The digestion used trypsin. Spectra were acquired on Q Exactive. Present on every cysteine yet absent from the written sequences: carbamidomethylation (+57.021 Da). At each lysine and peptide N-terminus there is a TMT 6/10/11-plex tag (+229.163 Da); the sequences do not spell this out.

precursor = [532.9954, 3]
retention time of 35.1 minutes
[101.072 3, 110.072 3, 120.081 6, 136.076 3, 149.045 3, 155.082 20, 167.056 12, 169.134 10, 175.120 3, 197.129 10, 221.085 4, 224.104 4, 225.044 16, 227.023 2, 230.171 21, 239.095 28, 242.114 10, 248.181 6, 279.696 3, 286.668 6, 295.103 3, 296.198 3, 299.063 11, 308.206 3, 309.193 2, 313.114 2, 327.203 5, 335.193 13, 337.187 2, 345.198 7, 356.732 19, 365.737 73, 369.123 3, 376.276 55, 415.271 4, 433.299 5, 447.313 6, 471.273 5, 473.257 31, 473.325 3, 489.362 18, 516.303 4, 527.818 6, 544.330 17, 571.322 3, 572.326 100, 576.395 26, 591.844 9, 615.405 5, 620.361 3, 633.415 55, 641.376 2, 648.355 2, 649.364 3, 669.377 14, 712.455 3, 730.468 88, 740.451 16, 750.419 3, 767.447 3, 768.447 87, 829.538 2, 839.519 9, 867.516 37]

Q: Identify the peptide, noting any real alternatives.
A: DQVPVVPGSLK
Reliability: high, 99%
Close rivals: nothing close

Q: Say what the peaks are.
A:
101.072 imm. Q
155.082 internal-PG
169.134 internal-VP-CO
197.129 internal-VP
224.104 internal-PGS-H2O
230.171 whole tag
242.114 internal-PGS
279.696 y3-H2O^2
296.198 internal-VPV
308.206 y4-H2O^2
345.198 b1
356.732 y5-H2O^2
365.737 y5^2
376.276 y1
415.271 y6^2
473.257 b2
489.362 y2
544.330 a3
572.326 b3
576.395 y3
615.405 y4-H2O
633.415 y4
669.377 b4
712.455 y5-H2O
730.468 y5
740.451 a5
768.447 b5
829.538 y6
839.519 a6
867.516 b6

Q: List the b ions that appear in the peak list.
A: b1, b2, b3, b4, b5 and b6.

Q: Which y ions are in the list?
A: y1, y2, y3, y4, y5 and y6.

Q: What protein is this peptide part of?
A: Microtubule-associated protein 6 (Map6, Q7TSJ2), residues 619 to 629.